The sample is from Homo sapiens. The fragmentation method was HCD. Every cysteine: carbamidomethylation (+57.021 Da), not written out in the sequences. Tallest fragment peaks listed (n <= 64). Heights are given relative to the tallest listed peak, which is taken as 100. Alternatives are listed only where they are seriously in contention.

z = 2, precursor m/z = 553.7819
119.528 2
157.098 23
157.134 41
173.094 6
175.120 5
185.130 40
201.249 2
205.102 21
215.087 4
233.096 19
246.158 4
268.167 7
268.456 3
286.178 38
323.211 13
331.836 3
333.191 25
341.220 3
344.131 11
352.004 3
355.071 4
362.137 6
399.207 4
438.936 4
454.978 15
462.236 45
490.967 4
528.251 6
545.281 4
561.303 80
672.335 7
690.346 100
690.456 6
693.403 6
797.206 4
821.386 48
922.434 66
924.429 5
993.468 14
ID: LATMEVESAR (very high, 99%)
Modified residues: none
Calculated mass: 1105.5438 Da
Explained intensity: 85%
Cleavages seen: 9 of 9
Protein: Sorting nexin-15 (SNX15, Q9NRS6)
Location: 234-243
Residues whose order the peaks leave open: none
Peaks accounted for:
119.528 2 unassigned
157.098 23 unassigned
157.134 41 a2
173.094 6 internal AT
175.120 5 y1
185.130 40 b2
201.249 2 unassigned
205.102 21 internal TM-CO
215.087 4 internal TM-H2O
233.096 19 internal TM
246.158 4 y2
268.167 7 b3-H2O
268.456 3 unassigned
286.178 38 b3
323.211 13 unassigned
331.836 3 unassigned
333.191 25 y3
341.220 3 unassigned
344.131 11 internal TME-H2O
352.004 3 unassigned
355.071 4 unassigned
362.137 6 internal TME
399.207 4 b4-H2O
438.936 4 unassigned
454.978 15 unassigned
462.236 45 y4
490.967 4 unassigned
528.251 6 b5-H2O
545.281 4 unassigned
561.303 80 y5
672.335 7 y6-H2O
690.346 100 y6
690.456 6 unassigned
693.403 6 unassigned
797.206 4 unassigned
821.386 48 y7
922.434 66 y8
924.429 5 unassigned
993.468 14 y9